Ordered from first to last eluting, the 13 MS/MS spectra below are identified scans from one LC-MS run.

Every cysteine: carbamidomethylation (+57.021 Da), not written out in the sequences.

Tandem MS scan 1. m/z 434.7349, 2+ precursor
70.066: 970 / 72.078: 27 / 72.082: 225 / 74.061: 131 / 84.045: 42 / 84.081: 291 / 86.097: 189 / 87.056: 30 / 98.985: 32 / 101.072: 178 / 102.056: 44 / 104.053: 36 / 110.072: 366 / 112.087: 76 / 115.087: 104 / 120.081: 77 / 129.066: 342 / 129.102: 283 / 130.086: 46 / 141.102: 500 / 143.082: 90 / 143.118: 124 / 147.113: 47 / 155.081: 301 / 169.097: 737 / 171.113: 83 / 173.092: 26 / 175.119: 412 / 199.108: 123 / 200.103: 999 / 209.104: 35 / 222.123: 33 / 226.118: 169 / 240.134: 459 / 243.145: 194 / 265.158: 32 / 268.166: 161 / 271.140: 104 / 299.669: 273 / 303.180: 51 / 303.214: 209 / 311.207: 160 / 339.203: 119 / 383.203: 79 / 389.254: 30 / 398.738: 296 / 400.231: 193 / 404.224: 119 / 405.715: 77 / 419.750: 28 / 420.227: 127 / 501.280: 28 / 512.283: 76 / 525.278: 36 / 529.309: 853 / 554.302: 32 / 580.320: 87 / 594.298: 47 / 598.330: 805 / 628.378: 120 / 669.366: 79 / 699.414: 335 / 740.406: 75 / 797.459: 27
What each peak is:
175.119	y(1) +R
303.180	y(2) +Q
400.231	y(3) +P
501.280	y(4) +T
598.330	y(5) +P
299.669	y(5)++
669.366	y(6) +A
740.406	y(7) +A
129.066	b(2) +GA
200.103	b(3) +A
271.140	b(4) +A
383.203	y(3)-NH3
580.320	y(5)-H2O
101.072	a(2)
243.145	a(4)
240.134	internal-AAP
70.066	imm. P
74.061	imm. T
84.045	imm. Q-NH3
112.087	imm. R-NH3
Proposed sequence: GAAAPTPQR [0.99]
Precursor mass error: -1.2 ppm | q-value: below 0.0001 | From protein: DUF885 domain-containing protein (MXAN_2860, Q1D8F2) | Precursor neutral mass: 867.455 Da

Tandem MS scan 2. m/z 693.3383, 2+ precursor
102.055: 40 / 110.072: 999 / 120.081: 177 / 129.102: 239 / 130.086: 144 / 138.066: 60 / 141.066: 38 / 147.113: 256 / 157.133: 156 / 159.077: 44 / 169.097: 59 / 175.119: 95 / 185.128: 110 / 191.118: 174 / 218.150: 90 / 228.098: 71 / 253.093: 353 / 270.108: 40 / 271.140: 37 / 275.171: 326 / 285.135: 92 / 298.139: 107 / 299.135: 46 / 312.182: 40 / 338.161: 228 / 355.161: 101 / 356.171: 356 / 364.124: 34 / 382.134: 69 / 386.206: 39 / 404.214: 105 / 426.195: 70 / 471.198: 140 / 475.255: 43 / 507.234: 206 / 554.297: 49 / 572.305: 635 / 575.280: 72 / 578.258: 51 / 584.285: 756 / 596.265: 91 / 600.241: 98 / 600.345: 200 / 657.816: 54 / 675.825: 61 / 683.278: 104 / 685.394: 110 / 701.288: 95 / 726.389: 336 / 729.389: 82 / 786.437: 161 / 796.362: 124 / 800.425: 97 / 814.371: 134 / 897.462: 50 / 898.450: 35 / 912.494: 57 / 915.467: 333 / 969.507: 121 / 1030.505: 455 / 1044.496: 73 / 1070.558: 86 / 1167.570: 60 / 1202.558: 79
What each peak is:
147.113	y(1) +K
218.150	y(2) +A
275.171	y(3) +G
404.214	y(4) +E
475.255	y(5) +A
572.305	y(6) +P
685.394	y(7) +L
786.437	y(8) +T
1030.505	y(10) +DE
1167.570	y(11) +H
584.285	y(11)++
657.816	y(12)++ +F
356.171	b(3) +AFH
471.198	b(4) +D
600.241	b(5) +E
701.288	b(6) +T
814.371	b(7) +L
129.102	y(1)-H2O
130.086	y(1)-NH3
386.206	y(4)-H2O
554.297	y(6)-H2O
897.462	y(9)-H2O
898.450	y(9)-NH3
575.280	y(11)-H2O++
338.161	b(3)-H2O
683.278	b(6)-H2O
796.362	b(7)-H2O
191.118	a(2)
169.097	internal-PA
253.093	internal-HD
285.135	internal-FH
298.139	internal-PAE
355.161	internal-PAEG
364.124	internal-HDE-H2O
382.134	internal-HDE
426.195	internal-PAEGA
102.055	imm. E
110.072	imm. H
120.081	imm. F
Proposed sequence: AFHDETLPAEGAK [0.99]
Precursor mass error: -0.2 ppm | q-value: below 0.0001 | From protein: Phosphomethylpyrimidine synthase (thiC, Q1D4L3) | Precursor neutral mass: 1384.662 Da

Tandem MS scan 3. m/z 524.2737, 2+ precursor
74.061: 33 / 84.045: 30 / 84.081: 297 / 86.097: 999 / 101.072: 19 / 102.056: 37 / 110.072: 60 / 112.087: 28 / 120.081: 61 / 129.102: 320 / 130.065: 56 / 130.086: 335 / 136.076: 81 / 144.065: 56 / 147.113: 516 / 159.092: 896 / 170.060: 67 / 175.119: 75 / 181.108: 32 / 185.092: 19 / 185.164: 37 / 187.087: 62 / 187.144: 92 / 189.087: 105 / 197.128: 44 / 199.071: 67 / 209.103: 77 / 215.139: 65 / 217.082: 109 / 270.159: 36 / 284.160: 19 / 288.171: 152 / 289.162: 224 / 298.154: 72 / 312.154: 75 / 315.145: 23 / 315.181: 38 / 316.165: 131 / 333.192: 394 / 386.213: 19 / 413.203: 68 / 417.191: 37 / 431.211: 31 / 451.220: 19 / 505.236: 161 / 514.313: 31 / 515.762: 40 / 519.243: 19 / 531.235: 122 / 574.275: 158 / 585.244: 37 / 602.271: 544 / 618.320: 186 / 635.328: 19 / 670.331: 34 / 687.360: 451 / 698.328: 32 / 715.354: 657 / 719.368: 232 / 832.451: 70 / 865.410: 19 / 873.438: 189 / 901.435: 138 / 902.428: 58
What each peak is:
147.113	y(1) +K
333.192	y(2) +W
417.191	b(3) +RME
531.235	b(4) +N
602.271	b(5) +A
715.354	b(6) +I
901.435	b(7) +W
451.220	b(7)++
129.102	y(1)-H2O
130.086	y(1)-NH3
315.181	y(2)-H2O
316.165	y(2)-NH3
585.244	b(5)-NH3
698.328	b(6)-NH3
574.275	a(5)
687.360	a(6)
873.438	a(7)
515.762	precursor-NH3++
84.045	imm. E-H2O
84.081	imm. K-NH3
86.097	imm. L/I
102.056	imm. E
112.087	imm. R-NH3
159.092	imm. W
Proposed sequence: RMENAIWK [0.99]
Precursor mass error: -0.3 ppm | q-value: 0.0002 | From protein: Isocitrate dehydrogenase, NAD-dependent (MXAN_6337, Q1CYR1) | Precursor neutral mass: 1046.533 Da
Likely interfering peptide: DTLTITDNR, 2+, precursor 524.77. Ions: y(1) 175.119, b(2) 217.082, y(2) 289.162, b(4) 431.211, y(4) 505.236, y(5) 618.320, y(6) 719.368, y(7) 832.451

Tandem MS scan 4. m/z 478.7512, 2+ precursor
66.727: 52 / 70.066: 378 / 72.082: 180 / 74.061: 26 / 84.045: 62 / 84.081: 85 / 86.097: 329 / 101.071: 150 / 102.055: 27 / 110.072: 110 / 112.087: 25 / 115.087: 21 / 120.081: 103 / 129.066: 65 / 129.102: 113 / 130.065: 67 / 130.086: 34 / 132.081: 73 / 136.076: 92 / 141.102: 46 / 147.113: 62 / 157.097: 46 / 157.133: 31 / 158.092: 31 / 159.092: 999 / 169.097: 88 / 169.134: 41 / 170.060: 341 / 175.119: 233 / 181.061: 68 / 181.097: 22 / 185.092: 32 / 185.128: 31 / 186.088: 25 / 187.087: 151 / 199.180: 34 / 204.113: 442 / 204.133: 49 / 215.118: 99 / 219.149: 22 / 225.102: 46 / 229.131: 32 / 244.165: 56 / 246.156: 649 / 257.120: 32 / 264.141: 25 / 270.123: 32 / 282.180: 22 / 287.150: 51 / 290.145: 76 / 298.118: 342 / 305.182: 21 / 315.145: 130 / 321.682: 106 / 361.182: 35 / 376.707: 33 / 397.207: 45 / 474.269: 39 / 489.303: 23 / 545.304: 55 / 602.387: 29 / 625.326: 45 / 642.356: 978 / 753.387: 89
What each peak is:
175.119	y(1) +R
246.156	y(2) +A
361.182	y(3) +D
474.269	y(4) +L
545.304	y(5) +A
642.356	y(6) +P
321.682	y(6)++
315.145	b(2) +WQ
158.092	y(1)-NH3
229.131	y(2)-NH3
625.326	y(6)-NH3
753.387	y(7)-NH3
376.707	y(7)-H2O++
298.118	b(2)-NH3
287.150	a(2)
141.102	internal-PA-CO
157.133	internal-AL-CO
169.097	internal-PA
185.128	internal-AL
282.180	internal-PAL
397.207	internal-PALD
70.066	imm. P
84.045	imm. Q-NH3
86.097	imm. L/I
101.071	imm. Q
112.087	imm. R-NH3
159.092	imm. W
Proposed sequence: WQPALDAR [0.99]
Precursor mass error: +0.3 ppm | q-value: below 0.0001 | From protein: Dipeptidyl-peptidase (MXAN_2498, Q1D9F6) | Precursor neutral mass: 955.488 Da

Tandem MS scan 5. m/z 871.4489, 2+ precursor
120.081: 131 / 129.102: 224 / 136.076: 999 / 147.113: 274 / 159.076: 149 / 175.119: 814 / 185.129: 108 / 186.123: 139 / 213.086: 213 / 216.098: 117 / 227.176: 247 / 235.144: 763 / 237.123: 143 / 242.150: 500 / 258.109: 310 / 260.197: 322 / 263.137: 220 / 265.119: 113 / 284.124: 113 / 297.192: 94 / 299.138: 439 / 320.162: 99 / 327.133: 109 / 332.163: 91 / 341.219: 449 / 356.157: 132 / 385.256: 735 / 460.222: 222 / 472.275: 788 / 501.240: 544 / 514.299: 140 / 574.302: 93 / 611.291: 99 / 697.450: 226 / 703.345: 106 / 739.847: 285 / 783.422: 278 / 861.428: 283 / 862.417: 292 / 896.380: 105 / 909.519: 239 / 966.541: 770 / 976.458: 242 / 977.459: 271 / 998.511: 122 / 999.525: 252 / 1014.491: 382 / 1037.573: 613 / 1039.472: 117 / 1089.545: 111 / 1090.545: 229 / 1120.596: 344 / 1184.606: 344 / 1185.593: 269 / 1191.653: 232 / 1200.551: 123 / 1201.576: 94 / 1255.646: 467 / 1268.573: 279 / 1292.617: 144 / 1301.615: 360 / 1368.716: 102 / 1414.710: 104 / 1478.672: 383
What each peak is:
175.119	y(1) +R
385.256	y(3) +PL
514.299	y(4) +E
909.519	y(9)
966.541	y(10) +G
1037.573	y(11) +A
1184.606	y(12) +M[Oxidation]
1255.646	y(13) +A
1368.716	y(14) +L
159.076	b(2) +AS
1191.653	y(13)-CH4SO
356.157	b(4)-H2O
332.163	internal-LAM[Oxidation]
460.222	internal-QLAM[Oxidation]
Proposed sequence: ASSQLAM[Oxidation]AGGGPALEPLR [0.99]
Precursor mass error: +0.2 ppm | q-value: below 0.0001 | From protein: histidine kinase (cheA4, Q1D8X0) | Precursor neutral mass: 1740.883 Da

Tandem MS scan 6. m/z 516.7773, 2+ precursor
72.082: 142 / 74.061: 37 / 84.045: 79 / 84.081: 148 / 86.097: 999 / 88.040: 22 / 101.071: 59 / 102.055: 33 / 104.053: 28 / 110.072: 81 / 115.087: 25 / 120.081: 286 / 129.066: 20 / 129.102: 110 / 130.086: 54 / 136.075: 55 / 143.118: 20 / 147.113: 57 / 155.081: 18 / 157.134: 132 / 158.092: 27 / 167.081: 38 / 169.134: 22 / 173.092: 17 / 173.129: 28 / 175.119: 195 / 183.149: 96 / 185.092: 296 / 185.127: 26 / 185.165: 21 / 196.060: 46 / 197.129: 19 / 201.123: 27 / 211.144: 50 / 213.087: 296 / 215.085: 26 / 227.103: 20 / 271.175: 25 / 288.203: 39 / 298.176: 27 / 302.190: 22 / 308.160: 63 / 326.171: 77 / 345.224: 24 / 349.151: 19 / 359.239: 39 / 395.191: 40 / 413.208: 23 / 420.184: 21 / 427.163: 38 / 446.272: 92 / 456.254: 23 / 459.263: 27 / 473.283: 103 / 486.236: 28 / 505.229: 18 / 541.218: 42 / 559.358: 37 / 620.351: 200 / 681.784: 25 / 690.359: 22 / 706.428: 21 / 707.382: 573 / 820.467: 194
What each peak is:
175.119	y(1) +R
288.203	y(2) +I
359.239	y(3) +A
473.283	y(4) +N
620.351	y(5) +F
707.382	y(6) +S
820.467	y(7) +L
459.263	y(8)++ +P
213.087	b(2) +DP
326.171	b(3) +L
158.092	y(1)-NH3
271.175	y(2)-NH3
456.254	y(4)-NH3
690.359	y(6)-NH3
308.160	b(3)-H2O
395.191	b(4)-H2O
88.040	a(1)
185.092	a(2)
298.176	a(3)
157.134	internal-AI-CO
173.129	internal-LS-CO
183.149	internal-PL-CO
185.127	internal-AI
201.123	internal-LS
211.144	internal-PL
349.151	internal-SFN
86.097	imm. L/I
120.081	imm. F
Proposed sequence: DPLSFNAIR [0.99]
Precursor mass error: +0.1 ppm | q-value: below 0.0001 | From protein: DNA-directed RNA polymerase subunit beta' (rpoC, Q1D7U2) | Precursor neutral mass: 1031.540 Da
Likely interfering peptide: KPMEPEQFITAVR, 3+, precursor 515.94. Ions: y(3) 345.224, y(4) 446.272, b(4) 486.236, y(5) 559.358, y(6) 706.428

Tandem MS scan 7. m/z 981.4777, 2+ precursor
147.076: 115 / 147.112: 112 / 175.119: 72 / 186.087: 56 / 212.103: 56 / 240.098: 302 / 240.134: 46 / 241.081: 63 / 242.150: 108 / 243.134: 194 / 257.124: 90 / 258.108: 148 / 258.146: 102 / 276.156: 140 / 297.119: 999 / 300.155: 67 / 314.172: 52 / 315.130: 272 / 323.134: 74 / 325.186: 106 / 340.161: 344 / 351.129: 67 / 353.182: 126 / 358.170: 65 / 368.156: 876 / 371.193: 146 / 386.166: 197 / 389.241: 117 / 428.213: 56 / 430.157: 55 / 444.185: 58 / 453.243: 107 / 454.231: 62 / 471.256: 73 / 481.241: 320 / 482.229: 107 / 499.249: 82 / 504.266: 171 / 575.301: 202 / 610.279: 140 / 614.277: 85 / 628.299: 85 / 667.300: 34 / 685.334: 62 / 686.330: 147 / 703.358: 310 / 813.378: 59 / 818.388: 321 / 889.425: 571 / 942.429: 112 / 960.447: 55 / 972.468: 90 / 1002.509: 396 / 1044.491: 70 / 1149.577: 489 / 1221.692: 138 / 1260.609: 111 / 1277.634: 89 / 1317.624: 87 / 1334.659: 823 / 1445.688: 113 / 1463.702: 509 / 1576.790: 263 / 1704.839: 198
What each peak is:
147.112	y(1) +K
276.156	y(2) +E
389.241	y(3) +I
504.266	y(4) +D
575.301	y(5) +A
703.358	y(6) +Q
818.388	y(7) +D
889.425	y(8) +A
1002.509	y(9) +L
1149.577	y(10) +F
1277.634	y(11) +Q
1334.659	y(12) +G
1463.702	y(13) +E
1576.790	y(14) +L
1704.839	y(16) +GA
258.108	b(2) +EQ
315.130	b(3) +G
386.166	b(4) +A
499.249	b(5) +L
628.299	b(6) +E
813.378	b(8) +GQ
960.447	b(9) +F
258.146	y(2)-H2O
686.330	y(6)-NH3
1260.609	y(11)-NH3
1317.624	y(12)-NH3
1445.688	y(13)-H2O
240.098	b(2)-H2O
241.081	b(2)-NH3
297.119	b(3)-H2O
368.156	b(4)-H2O
481.241	b(5)-H2O
482.229	b(5)-NH3
610.279	b(6)-H2O
667.300	b(7)-H2O
942.429	b(9)-H2O
358.170	a(4)
471.256	a(5)
972.468	precursor-H2O++
186.087	internal-QG
242.150	internal-GAL
243.134	internal-LE
257.124	internal-QGA
300.155	internal-LEG
314.172	internal-ALE
371.193	internal-GALE
428.213	internal-LEGQ
430.157	internal-DQAD
Proposed sequence: EQGALEGQFLADQADIEK [0.99]
Precursor mass error: +1.6 ppm | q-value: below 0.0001 | From protein: Dipeptidase (MXAN_6589, Q1CY13) | Precursor neutral mass: 1960.941 Da

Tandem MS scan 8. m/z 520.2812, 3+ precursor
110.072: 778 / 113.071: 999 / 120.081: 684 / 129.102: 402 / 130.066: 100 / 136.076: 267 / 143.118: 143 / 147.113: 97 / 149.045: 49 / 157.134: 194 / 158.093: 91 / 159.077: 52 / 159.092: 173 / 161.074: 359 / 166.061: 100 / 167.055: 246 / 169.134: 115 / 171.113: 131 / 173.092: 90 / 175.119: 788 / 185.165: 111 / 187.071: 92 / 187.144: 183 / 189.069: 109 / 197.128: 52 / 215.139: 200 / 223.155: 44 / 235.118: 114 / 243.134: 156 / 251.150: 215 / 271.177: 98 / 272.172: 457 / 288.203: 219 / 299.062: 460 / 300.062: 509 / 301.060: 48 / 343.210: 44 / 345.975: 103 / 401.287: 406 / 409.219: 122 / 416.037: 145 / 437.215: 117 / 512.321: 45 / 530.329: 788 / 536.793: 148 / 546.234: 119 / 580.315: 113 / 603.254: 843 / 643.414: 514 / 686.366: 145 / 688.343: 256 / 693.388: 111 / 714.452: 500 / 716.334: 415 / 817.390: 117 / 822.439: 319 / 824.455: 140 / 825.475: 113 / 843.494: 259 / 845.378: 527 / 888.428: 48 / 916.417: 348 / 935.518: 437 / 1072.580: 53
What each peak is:
175.119	y(1) +R
288.203	y(2) +L
401.287	y(3) +L
530.329	y(4) +E
643.414	y(5) +L
714.452	y(6) +A
843.494	y(7) +E
546.234	b(4)
603.254	b(5) +G
716.334	b(6) +L
845.378	b(7) +E
916.417	b(8) +A
158.093	y(1)-NH3
271.177	y(2)-NH3
512.321	y(4)-H2O
825.475	y(7)-H2O
688.343	a(6)
817.390	a(7)
888.428	a(8)
Proposed sequence: RMEEGLEALELLR [0.99]
Precursor mass error: +2.1 ppm | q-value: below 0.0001 | From protein: Vegetative protein (MXAN_7355, Q1CVW0) | Precursor neutral mass: 1557.822 Da

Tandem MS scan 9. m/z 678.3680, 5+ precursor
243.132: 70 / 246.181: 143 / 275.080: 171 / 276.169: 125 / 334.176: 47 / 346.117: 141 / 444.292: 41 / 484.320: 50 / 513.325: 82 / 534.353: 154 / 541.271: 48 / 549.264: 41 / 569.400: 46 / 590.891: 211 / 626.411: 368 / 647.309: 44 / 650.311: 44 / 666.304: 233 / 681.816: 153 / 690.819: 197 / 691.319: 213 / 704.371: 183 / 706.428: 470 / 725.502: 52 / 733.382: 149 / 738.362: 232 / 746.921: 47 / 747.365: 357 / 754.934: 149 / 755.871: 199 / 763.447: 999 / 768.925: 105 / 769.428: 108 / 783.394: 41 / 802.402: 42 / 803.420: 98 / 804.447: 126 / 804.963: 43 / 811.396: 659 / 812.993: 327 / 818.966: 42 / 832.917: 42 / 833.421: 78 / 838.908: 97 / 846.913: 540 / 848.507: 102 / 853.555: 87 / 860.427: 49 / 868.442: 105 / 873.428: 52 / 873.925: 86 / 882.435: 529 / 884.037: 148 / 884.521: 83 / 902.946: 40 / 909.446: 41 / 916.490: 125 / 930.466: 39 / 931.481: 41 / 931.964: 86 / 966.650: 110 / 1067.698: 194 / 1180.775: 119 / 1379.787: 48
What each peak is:
246.181	y(2) +VK
569.400	y(5) +PLL
725.502	y(6) +R
853.555	y(7) +Q
966.650	y(8) +L
1067.698	y(9) +T
534.353	y(9)++
1180.775	y(10) +L
590.891	y(10)++
626.411	y(11)++ +A
706.428	y(12)++ +C
763.447	y(13)++ +N
812.993	y(14)++ +V
848.507	y(15)++ +A
884.037	y(16)++ +A
276.169	b(2) +FK
549.264	b(5) +GTD
650.311	b(6) +T
647.309	b(11)++
690.819	b(12)++ +S
747.365	b(13)++ +L
811.396	b(14)++ +Q
541.271	b(14)+++
846.913	b(15)++ +A
882.435	b(16)++ +A
931.964	b(17)++ +V
754.934	y(13)-NH3++
909.446	b(8)-NH3
681.816	b(12)-H2O++
738.362	b(13)-H2O++
802.402	b(14)-H2O++
873.428	b(16)-H2O++
873.925	b(16)-NH3++
275.080	internal-NC
346.117	internal-NCA
691.319	b(12)++ isotope
Proposed sequence: FKGTDTYLTHESLQAAVNCALTLQRPLLVK [0.99]
Precursor mass error: +0.5 ppm | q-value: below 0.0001 | From protein: ATPase, AAA family (MXAN_7356, Q1CVV9) | Precursor neutral mass: 3386.804 Da

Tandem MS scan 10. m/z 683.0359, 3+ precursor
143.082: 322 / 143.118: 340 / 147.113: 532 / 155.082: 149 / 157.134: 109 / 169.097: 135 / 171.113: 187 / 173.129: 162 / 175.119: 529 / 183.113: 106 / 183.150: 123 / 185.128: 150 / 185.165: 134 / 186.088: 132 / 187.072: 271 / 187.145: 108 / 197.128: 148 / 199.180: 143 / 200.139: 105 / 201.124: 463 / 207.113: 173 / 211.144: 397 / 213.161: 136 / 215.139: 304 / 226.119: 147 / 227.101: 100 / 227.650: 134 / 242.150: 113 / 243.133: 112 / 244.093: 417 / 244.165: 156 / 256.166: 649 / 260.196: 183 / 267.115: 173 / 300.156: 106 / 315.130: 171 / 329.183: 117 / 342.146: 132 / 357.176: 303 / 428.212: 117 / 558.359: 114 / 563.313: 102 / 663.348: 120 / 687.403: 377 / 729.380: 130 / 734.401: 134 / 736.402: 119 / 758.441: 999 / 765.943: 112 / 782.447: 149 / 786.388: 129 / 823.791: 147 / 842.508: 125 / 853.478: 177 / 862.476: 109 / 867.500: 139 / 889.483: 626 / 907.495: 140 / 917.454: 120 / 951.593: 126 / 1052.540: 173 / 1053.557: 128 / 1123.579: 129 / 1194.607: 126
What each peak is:
147.113	y(1) +K
260.196	y(2) +L
558.359	y(5) +NLA
687.403	y(6) +E
758.441	y(7) +A
889.483	y(8) +M
1052.540	y(9) +Y
1123.579	y(10) +A
1194.607	y(11) +A
143.082	b(2) +AA
256.166	b(3) +L
782.447	b(8)
853.478	b(9) +A
907.495	b(10)-NH3
242.150	internal-VAA
300.156	internal-EVA
315.130	internal-ANE
357.176	internal-ENL
428.212	internal-LANE
Proposed sequence: AALLANEVAAAYMAENLALK [0.99]
Precursor mass error: +1.9 ppm | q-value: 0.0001 | From protein: non-specific protein-tyrosine kinase (MXAN_1025, Q1DDI7) | Precursor neutral mass: 2046.086 Da

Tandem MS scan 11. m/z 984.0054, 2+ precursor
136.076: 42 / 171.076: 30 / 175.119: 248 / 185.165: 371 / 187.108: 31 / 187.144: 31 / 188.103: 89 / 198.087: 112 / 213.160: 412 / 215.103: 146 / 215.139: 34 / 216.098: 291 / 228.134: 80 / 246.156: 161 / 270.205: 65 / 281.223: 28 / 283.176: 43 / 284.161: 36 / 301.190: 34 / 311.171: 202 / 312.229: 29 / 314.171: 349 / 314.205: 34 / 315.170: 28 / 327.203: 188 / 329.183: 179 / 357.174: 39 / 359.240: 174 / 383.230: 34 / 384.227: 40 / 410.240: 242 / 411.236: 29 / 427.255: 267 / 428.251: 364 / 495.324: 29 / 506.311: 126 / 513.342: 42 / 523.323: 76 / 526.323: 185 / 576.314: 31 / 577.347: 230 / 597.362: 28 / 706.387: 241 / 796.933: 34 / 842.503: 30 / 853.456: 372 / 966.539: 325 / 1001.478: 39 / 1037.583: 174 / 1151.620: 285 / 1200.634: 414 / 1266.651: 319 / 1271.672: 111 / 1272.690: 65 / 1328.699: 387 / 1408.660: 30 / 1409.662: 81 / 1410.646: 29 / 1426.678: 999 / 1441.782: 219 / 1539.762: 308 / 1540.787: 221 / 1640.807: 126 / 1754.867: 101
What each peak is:
175.119	y(1) +R
246.156	y(2) +A
359.240	y(3) +L
506.311	y(4) +F
577.347	y(5) +A
706.387	y(6) +E
853.456	y(7) +F
966.539	y(8) +L
1037.583	y(9) +A
1151.620	y(10) +N
576.314	y(10)++
1266.651	y(11) +D
1426.678	y(12) +C
1539.762	y(13) +L
1640.807	y(14) +T
1754.867	y(15) +N
213.160	b(2) +VI
327.203	b(3) +N
428.251	b(4) +T
1001.478	b(9)
1408.660	y(12)-H2O
1409.662	y(12)-NH3
410.240	b(4)-H2O
523.323	b(5)-H2O
185.165	a(2)
187.144	internal-TL-CO
188.103	internal-NT-CO
198.087	internal-NT-H2O
215.139	internal-TL
216.098	internal-NT
228.134	internal-IN
311.171	internal-INT-H2O
329.183	internal-INT
Proposed sequence: VINTLCDNALFEAFLAR [0.99]
Precursor mass error: -1.0 ppm | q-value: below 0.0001 | From protein: General secretion pathway protein A (MXAN_5765, Q1D0C1) | Precursor neutral mass: 1965.996 Da

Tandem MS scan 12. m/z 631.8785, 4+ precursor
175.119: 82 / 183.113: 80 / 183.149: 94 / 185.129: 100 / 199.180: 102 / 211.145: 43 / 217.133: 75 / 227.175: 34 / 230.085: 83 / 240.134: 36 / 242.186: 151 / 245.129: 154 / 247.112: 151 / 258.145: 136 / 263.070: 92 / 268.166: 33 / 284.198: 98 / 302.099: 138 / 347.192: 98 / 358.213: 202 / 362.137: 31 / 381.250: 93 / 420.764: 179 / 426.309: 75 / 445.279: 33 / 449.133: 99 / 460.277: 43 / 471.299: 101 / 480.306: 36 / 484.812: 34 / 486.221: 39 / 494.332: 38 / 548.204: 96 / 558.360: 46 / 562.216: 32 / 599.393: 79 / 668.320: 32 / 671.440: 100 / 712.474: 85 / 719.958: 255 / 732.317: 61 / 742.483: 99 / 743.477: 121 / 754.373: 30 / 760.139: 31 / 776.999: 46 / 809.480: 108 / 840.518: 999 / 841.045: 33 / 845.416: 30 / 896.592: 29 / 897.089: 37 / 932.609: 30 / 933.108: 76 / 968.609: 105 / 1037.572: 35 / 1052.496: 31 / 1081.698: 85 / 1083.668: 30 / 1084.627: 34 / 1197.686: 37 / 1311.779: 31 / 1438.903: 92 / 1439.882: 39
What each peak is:
347.192	y(3) +AEK
460.277	y(4) +I
743.477	y(7) +LGL
840.518	y(8) +P
420.764	y(8)++
968.609	y(9) +K
484.812	y(9)++
1081.698	y(10) +L
1438.903	y(13) +PFL
719.958	y(13)++
480.306	y(13)+++
897.089	y(16)++ +LKL
932.609	y(17)++ +A
760.139	y(21)+++
247.112	b(2) +VM[Oxidation]
362.137	b(3) +D
548.204	b(5) +GE
732.317	b(7) +IA
845.416	b(8) +L
258.145	y(2)-H2O
183.113	b(2)-CH4SO
183.149	internal-LP-CO
185.129	internal-IA
199.180	internal-LL-CO
211.145	internal-LP
217.133	internal-PF-CO
227.175	internal-LL
242.186	internal-LK
245.129	internal-PF
263.070	internal-M[Oxidation]D
268.166	internal-PLG
284.198	internal-LGL
302.099	internal-DGE
358.213	internal-LPF
381.250	internal-PLGL
426.309	internal-IALK
449.133	internal-M[Oxidation]DGE
471.299	internal-LPFL
494.332	internal-PLGLI
599.393	internal-PFLLK
Proposed sequence: VM[Oxidation]DGEIALKLPFLLKPLGLIAEK [0.99]
Precursor mass error: +3.9 ppm | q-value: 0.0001 | From protein: Uncharacterized protein (MXAN_2526, Q1D9C8) | Precursor neutral mass: 2523.485 Da

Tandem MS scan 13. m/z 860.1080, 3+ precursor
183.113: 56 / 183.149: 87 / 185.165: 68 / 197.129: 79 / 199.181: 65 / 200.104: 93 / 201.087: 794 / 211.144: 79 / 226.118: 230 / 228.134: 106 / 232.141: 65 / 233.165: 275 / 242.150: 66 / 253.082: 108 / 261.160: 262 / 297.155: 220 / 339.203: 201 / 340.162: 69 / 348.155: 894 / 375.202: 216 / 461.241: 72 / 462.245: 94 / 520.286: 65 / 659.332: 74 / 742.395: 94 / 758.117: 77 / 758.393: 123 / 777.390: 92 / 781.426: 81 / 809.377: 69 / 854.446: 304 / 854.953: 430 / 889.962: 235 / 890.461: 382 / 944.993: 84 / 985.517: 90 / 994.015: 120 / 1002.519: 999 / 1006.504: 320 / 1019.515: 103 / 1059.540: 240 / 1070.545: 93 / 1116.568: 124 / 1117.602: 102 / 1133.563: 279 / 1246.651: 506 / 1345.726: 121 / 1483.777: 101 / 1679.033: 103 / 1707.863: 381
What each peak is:
520.286	y(4)
777.390	y(6) +EQ
1019.515	y(8) +EL
1133.563	y(9) +N
1246.651	y(10) +L
1345.726	y(11) +V
1707.863	y(14) +PQH
854.446	y(14)++
889.962	y(15)++ +A
1002.519	y(17)++ +PQ
1059.540	y(18)++ +N
201.087	b(2) +AE
348.155	b(3) +F
461.241	b(4) +L
944.993	y(16)-H2O++
994.015	y(17)-NH3++
200.104	internal-QA
226.118	internal-PQ
228.134	internal-LN
233.165	internal-FL-CO
261.160	internal-FL
297.155	internal-PQA
340.162	internal-NPQ
375.202	internal-FLN
462.245	internal-PQHV
854.953	y(14)++ isotope
890.461	y(15)++ isotope
Proposed sequence: AEFLNPQAPQHVLNELEQTLMR [0.99]
Precursor mass error: +0.5 ppm | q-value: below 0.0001 | From protein: RNA methyltransferase, TrmH family (MXAN_2082, Q1DAL2) | Precursor neutral mass: 2577.302 Da

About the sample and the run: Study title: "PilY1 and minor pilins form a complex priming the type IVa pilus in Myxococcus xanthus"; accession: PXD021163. The origin of the sample is Myxococcus xanthus DK 1622. Experimental condition: strain: DK1622 derivative. The proteins underwent trypsin digestion. The instrument was Q Exactive.